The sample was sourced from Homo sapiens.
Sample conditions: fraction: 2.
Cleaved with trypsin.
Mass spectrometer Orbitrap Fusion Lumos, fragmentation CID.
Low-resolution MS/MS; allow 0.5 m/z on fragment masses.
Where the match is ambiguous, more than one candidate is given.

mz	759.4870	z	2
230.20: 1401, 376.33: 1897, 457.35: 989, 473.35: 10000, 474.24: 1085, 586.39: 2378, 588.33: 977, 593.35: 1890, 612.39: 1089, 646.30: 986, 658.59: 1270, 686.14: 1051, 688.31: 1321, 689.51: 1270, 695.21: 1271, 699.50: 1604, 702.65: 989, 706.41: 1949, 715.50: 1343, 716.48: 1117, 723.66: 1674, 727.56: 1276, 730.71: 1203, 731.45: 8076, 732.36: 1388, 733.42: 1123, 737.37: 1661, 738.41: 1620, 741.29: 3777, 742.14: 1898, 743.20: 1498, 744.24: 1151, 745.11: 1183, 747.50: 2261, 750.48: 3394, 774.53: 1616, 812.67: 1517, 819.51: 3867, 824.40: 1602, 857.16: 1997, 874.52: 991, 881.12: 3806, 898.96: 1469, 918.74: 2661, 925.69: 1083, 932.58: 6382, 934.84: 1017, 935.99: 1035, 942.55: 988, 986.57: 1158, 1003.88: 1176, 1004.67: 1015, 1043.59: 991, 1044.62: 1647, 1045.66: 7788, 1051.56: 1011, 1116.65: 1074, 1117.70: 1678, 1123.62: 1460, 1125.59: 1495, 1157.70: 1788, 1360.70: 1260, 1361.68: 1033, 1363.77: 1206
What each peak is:
473.35 → y2
1045.66 → b7
932.58 → b6
819.51 → b5
750.48 → precursor-H2O 2+
586.39 → y3
706.41 → b4
376.33 → y1
593.35 → b3
699.50 → y4
812.67 → y5
688.31 → b4-H2O
474.24 → y2 iso1
925.69 → y6
Rank 1: (+229.16)-YAELLLIPK(+229.16)
Posterior probability: 0.99
Runners-up: none close
Modifications: a TMT 6/10/11-plex tag on the N-terminus and a TMT 6/10/11-plex tag on K9
Formula: C68[13C]8H126N12[15N]2O17
Monoisotopic mass: 1516.9634 Da
Error: -2.6 ppm
Explained intensity: 37%
Cleavages seen: 6 of 8
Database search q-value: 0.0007
Organism: Homo sapiens
Observed mass: 1516.959 Da
Order not shown by the fragments: Y1-E3